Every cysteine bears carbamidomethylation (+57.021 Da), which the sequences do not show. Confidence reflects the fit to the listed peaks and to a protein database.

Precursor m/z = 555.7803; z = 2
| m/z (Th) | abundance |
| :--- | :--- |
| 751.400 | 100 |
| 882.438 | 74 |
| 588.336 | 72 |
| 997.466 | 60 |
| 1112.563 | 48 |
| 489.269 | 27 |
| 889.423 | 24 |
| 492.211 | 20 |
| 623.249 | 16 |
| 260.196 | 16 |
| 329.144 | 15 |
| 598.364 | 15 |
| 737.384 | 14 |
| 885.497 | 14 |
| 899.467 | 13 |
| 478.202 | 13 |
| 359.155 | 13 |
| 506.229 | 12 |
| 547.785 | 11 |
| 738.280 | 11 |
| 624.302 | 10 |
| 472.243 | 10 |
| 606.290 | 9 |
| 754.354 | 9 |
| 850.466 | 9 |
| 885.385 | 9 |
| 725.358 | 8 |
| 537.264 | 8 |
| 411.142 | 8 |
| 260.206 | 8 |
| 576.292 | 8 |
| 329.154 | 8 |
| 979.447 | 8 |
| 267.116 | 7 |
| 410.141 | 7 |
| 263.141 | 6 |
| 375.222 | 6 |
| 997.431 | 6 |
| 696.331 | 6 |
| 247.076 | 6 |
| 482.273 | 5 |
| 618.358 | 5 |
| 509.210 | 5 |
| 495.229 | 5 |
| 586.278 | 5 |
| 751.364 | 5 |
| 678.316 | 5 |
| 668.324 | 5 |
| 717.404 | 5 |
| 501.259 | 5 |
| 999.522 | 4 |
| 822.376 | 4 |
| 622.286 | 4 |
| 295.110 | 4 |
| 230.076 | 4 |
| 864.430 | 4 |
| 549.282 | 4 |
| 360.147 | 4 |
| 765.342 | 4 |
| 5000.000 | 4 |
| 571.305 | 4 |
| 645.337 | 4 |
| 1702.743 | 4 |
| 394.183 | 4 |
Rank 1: LDMYVNDIK
Certainty: 99%
Mods: none; Formula: C49H79N11O16S; Intensity explained: 54%; Bond coverage: 7 of 8; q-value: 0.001
Fragment matches: 230.076 internal ND, 247.076 internal DM, 260.196 y2, 263.141 internal YV, 267.116 internal MY-CO, 295.110 internal MY, 329.144 internal VND, 375.222 y3, 410.141 internal DMY, 472.243 y4-NH3, 489.269 y4, 492.211 internal YVND, 509.210 internal DMYV, 571.305 y5-NH3, 588.336 y5, 622.286 b5, 751.400 y6, 864.430 y7-H2O, 882.438 y7, 979.447 y8-H2O, 997.466 y8

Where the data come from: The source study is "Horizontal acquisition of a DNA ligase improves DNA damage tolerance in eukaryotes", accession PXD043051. Derived from Adineta vaga. Sample conditions: material: whole animal soluble protein extract. Digestion: trypsin. Tandem mass spectra were obtained on timsTOF Pro.